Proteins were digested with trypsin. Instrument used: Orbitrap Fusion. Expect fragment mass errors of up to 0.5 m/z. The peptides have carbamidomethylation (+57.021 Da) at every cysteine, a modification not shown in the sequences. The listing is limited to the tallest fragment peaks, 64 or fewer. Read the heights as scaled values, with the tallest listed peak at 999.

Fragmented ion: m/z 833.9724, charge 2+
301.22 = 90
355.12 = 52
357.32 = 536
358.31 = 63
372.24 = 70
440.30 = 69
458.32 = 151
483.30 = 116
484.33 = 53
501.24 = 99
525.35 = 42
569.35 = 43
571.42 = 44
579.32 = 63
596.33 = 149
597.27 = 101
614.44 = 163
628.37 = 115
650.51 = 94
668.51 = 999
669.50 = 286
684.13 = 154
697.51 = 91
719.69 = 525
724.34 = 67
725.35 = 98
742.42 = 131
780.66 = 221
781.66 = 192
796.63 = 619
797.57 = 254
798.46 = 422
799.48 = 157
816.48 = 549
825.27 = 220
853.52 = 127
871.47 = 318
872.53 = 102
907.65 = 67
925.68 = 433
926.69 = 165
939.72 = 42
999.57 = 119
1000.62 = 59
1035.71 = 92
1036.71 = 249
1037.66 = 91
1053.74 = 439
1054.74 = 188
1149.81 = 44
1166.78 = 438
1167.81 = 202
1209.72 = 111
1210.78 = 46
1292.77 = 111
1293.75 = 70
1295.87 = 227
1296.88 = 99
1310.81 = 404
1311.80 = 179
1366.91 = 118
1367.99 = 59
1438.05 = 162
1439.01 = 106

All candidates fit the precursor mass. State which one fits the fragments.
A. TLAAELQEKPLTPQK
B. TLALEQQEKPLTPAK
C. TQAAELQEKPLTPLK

C. For the b and y ions, the match counts are 4 for A, 2 for B and 22 for C.

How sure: 99%
Assignments: 357.32 = y3+ +PLK | 458.32 = y4+ +T | 571.42 = y5+ +L | 668.51 = y6+ +P | 796.63 = y7+ +K | 925.68 = y8+ +E | 1053.74 = y9+ +Q | 1166.78 = y10+ +L | 1295.87 = y11+ +E | 1366.91 = y12+ +A | 684.13 = y12++ | 1438.05 = y13+ +A | 719.69 = y13++ | 301.22 = b3+ +TQA | 372.24 = b4+ +A | 501.24 = b5+ +E | 614.44 = b6+ +L | 742.42 = b7+ +Q | 871.47 = b8+ +E | 999.57 = b9+ +K | 1209.72 = b11+ +PL | 1310.81 = b12+ +T | 440.30 = y4-H2O+ | 650.51 = y6-H2O+ | 907.65 = y8-H2O+ | 1035.71 = y9-H2O+ | 1036.71 = y9-NH3+ | 1149.81 = y10-NH3+ | 355.12 = b4-NH3+ | 483.30 = b5-H2O+ | 596.33 = b6-H2O+ | 724.34 = b7-H2O+ | 725.35 = b7-NH3+ | 853.52 = b8-H2O+ | 1292.77 = b12-H2O+ | 825.27 = precursor-H2O++ | 358.31 = y3+ 13C | 669.50 = y6+ 13C | 797.57 = y7+ 13C | 872.53 = b8+ 13C | 926.69 = y8+ 13C | 1000.62 = b9+ 13C | 1037.66 = y9-NH3+ 13C | 1054.74 = y9+ 13C | 1167.81 = y10+ 13C | 1210.78 = b11+ 13C | 1296.88 = y11+ 13C | 1311.80 = b12+ 13C | 1367.99 = y12+ 13C | 1439.01 = y13+ 13C